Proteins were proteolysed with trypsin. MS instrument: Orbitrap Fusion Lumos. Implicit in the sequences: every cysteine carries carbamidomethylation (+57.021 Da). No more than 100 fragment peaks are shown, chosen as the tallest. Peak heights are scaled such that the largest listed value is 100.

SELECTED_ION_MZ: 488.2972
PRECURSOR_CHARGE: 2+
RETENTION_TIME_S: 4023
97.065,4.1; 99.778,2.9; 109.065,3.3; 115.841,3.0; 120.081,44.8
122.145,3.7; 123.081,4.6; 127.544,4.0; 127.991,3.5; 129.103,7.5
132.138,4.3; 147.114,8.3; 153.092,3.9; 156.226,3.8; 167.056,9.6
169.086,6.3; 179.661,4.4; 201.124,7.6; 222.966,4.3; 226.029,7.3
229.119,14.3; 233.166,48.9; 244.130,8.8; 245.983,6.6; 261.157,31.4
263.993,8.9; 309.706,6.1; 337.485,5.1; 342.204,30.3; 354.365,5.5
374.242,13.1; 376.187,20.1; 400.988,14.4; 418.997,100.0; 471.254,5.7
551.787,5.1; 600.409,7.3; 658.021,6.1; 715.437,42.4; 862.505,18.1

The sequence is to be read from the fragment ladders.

Neutral precursor mass: 974.580 Da, from m/z 488.2972 at charge 2+.

y ions, from the C-terminus, starting at water plus a proton (19.018):
y1 147.114: +128.096 = K
y3 374.242: +227.128 = a gap that fits A + R, or L/I + N, or Q + V (order open)
y5 600.409: +226.167 = a gap consistent with L/I + L/I
y7 862.505: +262.096 = a gap that fits D + F, or M + M (order open)
From the final y ion to the full peptide (MH+): 113.08 = L/I

b ions read from the N-terminal end; the starting point is a proton (1.007):
b2 261.157: +260.150 = a gap that fits F + L/I (order open)
b3 376.187: +115.030 = D
b? 715.437: +339.250 = an unread stretch
End of the b ladder to MH+ - H2O: 242.14 = a gap that fits E + L/I, or K + N (order open)

b 261.157 plus y 862.505 differs from the neutral mass plus two protons by 147.07 = F
b 715.437 plus y 374.242 differs from the neutral mass plus two protons by 113.08 = L/I
b 715.437 plus y 147.114 differs from the neutral mass plus two protons by 114.04 = N

Result: LFD[226.167]LNK, incomplete where a mass is shown. L = Leu or Ile.

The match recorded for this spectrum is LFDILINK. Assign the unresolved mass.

226.167: IL, 226.168 by calculation
Peptide mass: 974.580 Da (calculated).

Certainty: 0.99
Explained peaks: 120.08: immonium F, 129.10: y1-18, 147.11: y1, 201.12: int DI-28, 229.12: int DI, 233.17: a2, 244.13: y2-17, 261.16: b2, 342.20: int DIL, 374.24: y3, 376.19: b3, 471.25: b4-18, 600.41: y5, 715.44: b6, 862.51: y7